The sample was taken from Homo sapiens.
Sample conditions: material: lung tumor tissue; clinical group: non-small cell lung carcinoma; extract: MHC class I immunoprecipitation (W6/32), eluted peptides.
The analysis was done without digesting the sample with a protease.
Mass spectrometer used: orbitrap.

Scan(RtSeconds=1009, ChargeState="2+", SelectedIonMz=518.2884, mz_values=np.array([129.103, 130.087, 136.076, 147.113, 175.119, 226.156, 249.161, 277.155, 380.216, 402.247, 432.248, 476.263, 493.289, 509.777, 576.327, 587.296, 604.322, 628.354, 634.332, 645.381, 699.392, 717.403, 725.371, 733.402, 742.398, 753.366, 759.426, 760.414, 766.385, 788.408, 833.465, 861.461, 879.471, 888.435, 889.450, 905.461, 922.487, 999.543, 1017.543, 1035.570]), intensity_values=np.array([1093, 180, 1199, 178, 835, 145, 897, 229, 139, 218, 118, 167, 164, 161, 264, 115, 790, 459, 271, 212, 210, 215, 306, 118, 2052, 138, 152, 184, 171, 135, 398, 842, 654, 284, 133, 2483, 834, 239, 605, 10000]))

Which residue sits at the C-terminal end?
Arginine, R.

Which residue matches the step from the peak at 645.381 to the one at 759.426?
The spacing of 114.045 matches asparagine (N), whose residue mass is 114.043.

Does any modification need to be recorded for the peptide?
No, none.

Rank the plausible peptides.
IYNSRVQR
Posterior probability: 99%
Lower-ranked matches: -

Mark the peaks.
immonium Y = 136.08 | y1 = 175.12 | a2 = 249.16 | b2 = 277.16 | y6^2 = 380.22 | y3 = 402.25 | precursor-17^2 = 509.78 | y5-17 = 628.35 | b5 = 634.33 | y5 = 645.38 | b6 = 733.40 | y6-17 = 742.40 | y6 = 759.43 | a7 = 833.47 | b7 = 861.46 | y7-17 = 905.46 | y7 = 922.49 | precursor = 1035.57
Probable co-eluting peptide: RVYGQPSTK, charge 2, m/z 518.28; its peaks: y1 = 147.11 | y4 = 432.25 | b4 = 476.26 | b5 = 604.32 | b7 = 788.41 | b8 = 889.45